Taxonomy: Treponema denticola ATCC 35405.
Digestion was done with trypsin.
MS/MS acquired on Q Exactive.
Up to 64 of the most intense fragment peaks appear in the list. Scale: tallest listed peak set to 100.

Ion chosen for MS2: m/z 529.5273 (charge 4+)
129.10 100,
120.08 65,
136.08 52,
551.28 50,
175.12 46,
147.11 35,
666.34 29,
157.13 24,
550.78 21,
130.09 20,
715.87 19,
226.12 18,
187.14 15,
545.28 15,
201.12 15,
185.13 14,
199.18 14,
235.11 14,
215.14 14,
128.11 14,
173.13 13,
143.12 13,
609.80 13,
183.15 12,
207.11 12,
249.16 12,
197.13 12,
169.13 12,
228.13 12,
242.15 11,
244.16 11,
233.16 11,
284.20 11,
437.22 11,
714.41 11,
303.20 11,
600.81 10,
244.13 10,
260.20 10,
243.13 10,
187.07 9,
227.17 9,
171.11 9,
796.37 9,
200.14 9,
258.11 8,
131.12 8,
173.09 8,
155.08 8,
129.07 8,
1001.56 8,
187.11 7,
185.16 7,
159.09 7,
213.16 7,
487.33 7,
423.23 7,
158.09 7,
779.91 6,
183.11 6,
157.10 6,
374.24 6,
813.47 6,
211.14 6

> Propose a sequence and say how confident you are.
1) IQEADKVLEYIGYRFDR	99%

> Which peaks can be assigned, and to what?
* 120.08 = imm. F
* 136.08 = imm. Y
* 158.09 = y1-NH3
* 175.12 = y1
* 242.15 = b2
* 545.28 = y8 2+
* 609.80 = y9 2+
* 666.34 = y10 2+
* 715.87 = y11 2+
* 779.91 = y12 2+
* 796.37 = y6-NH3

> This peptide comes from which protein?
Uncharacterized protein (TDE_0482, Q73QG1), residues 20 to 36.